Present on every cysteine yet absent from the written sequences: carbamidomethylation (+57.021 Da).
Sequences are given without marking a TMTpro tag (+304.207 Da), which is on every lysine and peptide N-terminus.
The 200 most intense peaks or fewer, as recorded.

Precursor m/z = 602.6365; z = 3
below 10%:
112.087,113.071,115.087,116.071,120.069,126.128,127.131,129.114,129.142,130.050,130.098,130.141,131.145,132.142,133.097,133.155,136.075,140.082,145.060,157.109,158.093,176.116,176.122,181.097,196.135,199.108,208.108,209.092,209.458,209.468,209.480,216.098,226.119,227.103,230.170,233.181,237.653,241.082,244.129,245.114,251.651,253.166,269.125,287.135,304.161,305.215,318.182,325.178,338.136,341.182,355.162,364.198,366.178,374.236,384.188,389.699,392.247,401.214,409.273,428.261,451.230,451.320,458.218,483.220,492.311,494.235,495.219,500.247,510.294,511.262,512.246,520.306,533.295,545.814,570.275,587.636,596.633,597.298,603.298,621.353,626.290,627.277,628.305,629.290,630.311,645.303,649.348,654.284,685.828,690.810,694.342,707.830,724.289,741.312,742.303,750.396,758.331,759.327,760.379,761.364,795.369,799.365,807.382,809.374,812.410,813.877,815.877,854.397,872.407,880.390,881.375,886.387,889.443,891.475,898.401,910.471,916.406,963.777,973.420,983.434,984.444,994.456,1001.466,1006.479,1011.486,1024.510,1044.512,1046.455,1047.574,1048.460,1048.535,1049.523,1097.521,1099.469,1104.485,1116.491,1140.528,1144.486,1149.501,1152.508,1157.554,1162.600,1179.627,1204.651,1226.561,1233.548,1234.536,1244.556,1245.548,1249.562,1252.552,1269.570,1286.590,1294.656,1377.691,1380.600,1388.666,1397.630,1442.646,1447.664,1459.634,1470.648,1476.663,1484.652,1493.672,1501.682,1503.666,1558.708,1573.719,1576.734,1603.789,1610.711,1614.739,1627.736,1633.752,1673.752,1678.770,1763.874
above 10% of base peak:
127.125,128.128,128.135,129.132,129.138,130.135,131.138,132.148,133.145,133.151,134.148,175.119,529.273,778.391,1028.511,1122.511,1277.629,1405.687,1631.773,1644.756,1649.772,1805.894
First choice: SQEELRDDQPER
Estimated confidence: confident
Modified residues: only the fixed ones | Calculated monoisotopic mass: 1804.8876 Da | Bonds covered: 11 of 11 | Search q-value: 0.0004 | Measured neutral mass: 1804.888 Da | Order not fixed by the main ion series: none
Annotated peaks: precursor (1805.894); y(4) (529.273); b(8) (1277.629); y(1) (175.119); y(8) (1028.511); reporter (134.148); reporter (129.132); reporter (128.128); reporter (133.145); b(9) (1405.687); reporter (128.135); reporter (127.125); b(4) (778.391); reporter (133.151); reporter (132.148); reporter (129.138); reporter (130.135); reporter (131.138); b(11) (1631.773); reporter (132.142); reporter (127.131); reporter (130.141); reporter (126.128); y(10) (1286.590); reporter (131.145); y(6) (759.327); b(3) (649.348); y(3) (401.214); y(4)-NH3 (512.246); y(4)-H2O (511.262); y(9) (1157.554); y(3)-NH3 (384.188); y(7)-NH3 (898.401); a(11) (1603.789); b(2) (520.306); y(8)-NH3 (1011.486); y(1)-NH3 (158.093); b(7) (1162.600); b(1) (392.247); internal-LRDD (500.247); internal-PE (227.103); imm. R-NH3 (112.087); a(4) (750.396); y(9)-NH3 (1140.528); b(6) (1047.574); b(9)-NH3 (1388.666); y(10)-NH3 (1269.570); internal-PE-CO (199.108); precursor-H2O³⁺ (596.633); a(9) (1377.691); y(1)-H2O (157.109); b(8)-H2O²⁺ (630.311); b(9)-H2O²⁺ (694.342); b(5) (891.475); y(6)-H2O (741.312); y(11)-NH3 (1397.630); a(3) (621.353); y(1) iso1 (176.122); y(2)-NH3 (287.135); y(2) (304.161); internal-QP (226.119); cleaved tag (305.215); reporter (133.155); y(6)-NH3 (742.303); internal-QPE (355.162); a(2) (492.311); b(4)-H2O (760.379); y(5)-NH3 (627.277); y(5)-H2O (626.290); b(4)-NH3 (761.364); b(11)-H2O²⁺ (807.382); y(7)²⁺ (458.218); reporter (129.142); y(11)²⁺ (707.830); internal-PE-H2O (209.092); y(9)-H2O²⁺ (570.275); imm. R (129.114)

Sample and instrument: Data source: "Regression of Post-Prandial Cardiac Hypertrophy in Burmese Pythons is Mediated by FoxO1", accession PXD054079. Sample organism: Python bivittatus. Sample details: material: heart ventricle tissue; mixed: pooled feeding timepoints (TMT multiplex). The sample was digested using trypsin. Acquisition was done on Q Exactive HF-X. Multiply charged fragments may be listed at their singly charged m/z, since the data were charge-deconvoluted.